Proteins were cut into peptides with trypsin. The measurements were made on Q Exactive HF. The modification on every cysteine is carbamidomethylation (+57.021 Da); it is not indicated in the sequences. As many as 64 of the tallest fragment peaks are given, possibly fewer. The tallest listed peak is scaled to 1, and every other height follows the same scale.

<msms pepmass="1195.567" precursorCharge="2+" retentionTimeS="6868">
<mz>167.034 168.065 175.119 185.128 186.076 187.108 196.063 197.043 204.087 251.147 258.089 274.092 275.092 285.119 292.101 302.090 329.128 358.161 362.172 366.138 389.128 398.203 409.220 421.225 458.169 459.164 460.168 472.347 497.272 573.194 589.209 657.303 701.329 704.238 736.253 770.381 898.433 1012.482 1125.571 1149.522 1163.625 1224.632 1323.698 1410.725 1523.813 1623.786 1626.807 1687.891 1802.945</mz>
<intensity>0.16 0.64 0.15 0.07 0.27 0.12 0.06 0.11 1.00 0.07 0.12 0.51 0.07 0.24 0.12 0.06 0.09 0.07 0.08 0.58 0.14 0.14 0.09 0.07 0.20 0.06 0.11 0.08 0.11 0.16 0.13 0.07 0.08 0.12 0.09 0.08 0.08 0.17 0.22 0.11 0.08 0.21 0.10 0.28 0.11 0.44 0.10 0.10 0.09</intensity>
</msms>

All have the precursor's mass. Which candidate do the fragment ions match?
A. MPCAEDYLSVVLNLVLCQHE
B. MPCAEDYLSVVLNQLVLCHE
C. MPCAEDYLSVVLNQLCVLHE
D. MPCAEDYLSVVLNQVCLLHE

C fits best.

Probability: 99%
Annotation:
285.119	y2+
398.203	y3+
497.272	y4+
657.303	y5+
770.381	y6+
898.433	y7+
1012.482	y8+
1125.571	y9+
1224.632	y10+
1323.698	y11+
1410.725	y12+
1523.813	y13+
389.128	b3+
460.168	b4+
589.209	b5+
704.238	b6+
329.128	internal-PCA
458.169	internal-PCAE
573.194	internal-PCAED
736.253	internal-PCAEDY